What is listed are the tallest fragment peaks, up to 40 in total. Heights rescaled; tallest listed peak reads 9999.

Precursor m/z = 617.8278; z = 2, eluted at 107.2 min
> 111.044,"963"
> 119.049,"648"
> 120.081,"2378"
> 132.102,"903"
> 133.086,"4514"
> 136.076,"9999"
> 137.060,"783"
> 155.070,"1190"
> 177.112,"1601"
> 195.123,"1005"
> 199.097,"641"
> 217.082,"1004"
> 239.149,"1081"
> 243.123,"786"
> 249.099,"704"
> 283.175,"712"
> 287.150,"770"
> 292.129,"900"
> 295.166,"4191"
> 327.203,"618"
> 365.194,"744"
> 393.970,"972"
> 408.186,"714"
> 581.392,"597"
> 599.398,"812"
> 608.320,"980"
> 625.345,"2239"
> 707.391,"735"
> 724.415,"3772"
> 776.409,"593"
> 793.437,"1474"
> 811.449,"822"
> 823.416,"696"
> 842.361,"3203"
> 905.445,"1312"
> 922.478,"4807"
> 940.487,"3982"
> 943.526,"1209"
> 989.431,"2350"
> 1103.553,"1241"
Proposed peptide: QHVFLVSEYL
ID confidence: 99%
Also possible: nothing close
PTMs: none
Chemical formula: C59H87N13O16
Precursor error: +1.4 ppm
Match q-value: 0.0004
Protein: Ribonuclease H2 subunit B (RNASEH2B, Q5TBB1)
Order not shown by the fragments: Q1-V3, F4-L5
Marked peaks: 120.081 Imm-F, 132.102 y1, 136.076 Imm-Y, 217.082 internal-SE, 249.099 b2-NH3, 295.166 y2, 365.194 b3, 608.320 b5-NH3, 625.345 b5, 707.391 b6-NH3, 724.415 b6, 793.437 b7-H2O, 811.449 b7, 922.478 b8-H2O, 940.487 b8, 1103.553 b9

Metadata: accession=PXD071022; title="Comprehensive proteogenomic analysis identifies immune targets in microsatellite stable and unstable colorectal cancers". The analysed material came from Homo sapiens. Conditions of this sample: material: primary tumor tissue (colon); clinical group: colorectal adenocarcinoma; extract: HLA class I peptides (W6/32 immunoprecipitation). Data were acquired on peptides that had not been treated with a protease. The mass spectrometer was Orbitrap Ascend.